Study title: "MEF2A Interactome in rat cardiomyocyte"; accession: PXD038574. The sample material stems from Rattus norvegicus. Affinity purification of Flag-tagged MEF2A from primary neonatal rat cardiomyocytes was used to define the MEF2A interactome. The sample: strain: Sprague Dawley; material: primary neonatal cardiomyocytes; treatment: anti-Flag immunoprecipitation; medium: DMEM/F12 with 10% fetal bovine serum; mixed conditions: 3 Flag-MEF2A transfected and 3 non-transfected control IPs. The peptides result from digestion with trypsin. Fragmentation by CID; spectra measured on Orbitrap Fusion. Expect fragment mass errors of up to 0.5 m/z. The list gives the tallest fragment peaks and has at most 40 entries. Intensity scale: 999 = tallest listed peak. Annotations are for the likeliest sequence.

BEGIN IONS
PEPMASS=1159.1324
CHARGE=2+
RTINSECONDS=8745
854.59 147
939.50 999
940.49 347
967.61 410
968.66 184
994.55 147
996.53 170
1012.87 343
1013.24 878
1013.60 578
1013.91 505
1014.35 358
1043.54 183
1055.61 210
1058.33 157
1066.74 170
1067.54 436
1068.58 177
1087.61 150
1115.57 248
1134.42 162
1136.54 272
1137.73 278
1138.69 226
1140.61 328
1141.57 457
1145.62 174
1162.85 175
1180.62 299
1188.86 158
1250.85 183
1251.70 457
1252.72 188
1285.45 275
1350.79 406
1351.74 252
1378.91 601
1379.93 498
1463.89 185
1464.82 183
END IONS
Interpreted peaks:
* 854.59 = y4
* 939.50 = b5
* 940.49 = b5 iso1
* 967.61 = y5
* 968.66 = y5 iso1
* 996.53 = b6
* 1066.74 = y6
* 1067.54 = b7
* 1068.58 = b7 iso1
* 1137.73 = y7
* 1138.69 = y7 iso1
* 1180.62 = b8
* 1250.85 = y8
* 1251.70 = b9
* 1252.72 = b9 iso1
* 1350.79 = b10
* 1351.74 = b10 iso1
* 1378.91 = y10
* 1379.93 = y10 iso1
* 1463.89 = b11
* 1464.82 = b11 iso1
First choice: (itraq8)-EFNEDGALAVLQQFK(itraq8)
Probability correct: 0.99
Elemental formula: C91[13C]14H165N25[15N]2O31
Precursor error: -3.1 ppm
Backbone bonds with an ion: 7 of 14
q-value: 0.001
Protein: Heterogeneous nuclear ribonucleoprotein Q (Syncrip, M0R735)
Protein positions: 67-81
Order taken from the database: E1-D5, Q12-K15